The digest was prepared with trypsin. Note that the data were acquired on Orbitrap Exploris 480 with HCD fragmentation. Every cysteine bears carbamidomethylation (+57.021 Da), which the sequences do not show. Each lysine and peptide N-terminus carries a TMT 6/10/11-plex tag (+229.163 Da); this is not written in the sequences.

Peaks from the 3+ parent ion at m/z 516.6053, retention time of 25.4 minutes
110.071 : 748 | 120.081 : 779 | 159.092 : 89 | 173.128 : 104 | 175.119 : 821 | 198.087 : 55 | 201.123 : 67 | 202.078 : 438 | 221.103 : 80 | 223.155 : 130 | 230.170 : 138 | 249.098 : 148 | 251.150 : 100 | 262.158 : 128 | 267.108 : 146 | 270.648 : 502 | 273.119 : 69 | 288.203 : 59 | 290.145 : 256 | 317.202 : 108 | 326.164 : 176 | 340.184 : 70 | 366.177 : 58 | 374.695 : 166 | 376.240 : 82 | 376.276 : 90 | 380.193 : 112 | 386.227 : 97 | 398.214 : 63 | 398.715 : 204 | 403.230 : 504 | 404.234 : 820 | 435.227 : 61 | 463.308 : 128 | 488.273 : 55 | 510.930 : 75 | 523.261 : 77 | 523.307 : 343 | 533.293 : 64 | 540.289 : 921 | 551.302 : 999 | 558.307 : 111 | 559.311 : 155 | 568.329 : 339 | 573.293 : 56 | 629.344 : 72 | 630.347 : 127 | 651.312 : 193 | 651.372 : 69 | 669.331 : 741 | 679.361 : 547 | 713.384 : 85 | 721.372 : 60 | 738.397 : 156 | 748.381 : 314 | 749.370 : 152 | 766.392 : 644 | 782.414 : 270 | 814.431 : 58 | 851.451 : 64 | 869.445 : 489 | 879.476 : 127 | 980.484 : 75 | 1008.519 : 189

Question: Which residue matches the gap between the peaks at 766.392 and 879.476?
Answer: Observed 113.084, residue mass 113.084, matched to leucine or isoleucine (L/I).

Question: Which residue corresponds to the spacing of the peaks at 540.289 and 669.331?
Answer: Subtraction gives 129.042, which matches the residue mass of glutamate (E) (129.043).

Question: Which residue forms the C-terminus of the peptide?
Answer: Arginine (R)

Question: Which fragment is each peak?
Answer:
110.071  Imm-H
120.081  Imm-F
173.128  internal SL-CO
175.119  y1
201.123  internal SL
223.155  internal HI-CO
230.170  cleaved tag
249.098  internal EH-H2O
251.150  internal HI
267.108  internal EH
270.648  y4++
273.119  y2-NH3
290.145  y2
317.202  b1
326.164  y5-H2O++
366.177  internal HIN[Deamidated]
376.240  a2
380.193  internal LEH
386.227  b2-H2O
403.230  y3
404.234  b2
435.227  y7++
510.930  prec-NH3+++
523.261  y4-NH3
523.307  a3
533.293  b3-H2O
540.289  y4
551.302  b3
573.293  b8++
669.331  y5
679.361  b4
738.397  a5
748.381  b5-H2O
749.370  b5-NH3
766.392  b5
782.414  y6
869.445  y7
879.476  b6
980.484  y8-NH3
1008.519  b7

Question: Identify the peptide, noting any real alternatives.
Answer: {"SSFQSLEHIN[Deamidated]R": "firm"}

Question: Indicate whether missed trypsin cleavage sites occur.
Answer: Missed sites: 0.

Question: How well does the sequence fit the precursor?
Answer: Theory gives m/z 516.6054; the error is then -0.1 ppm.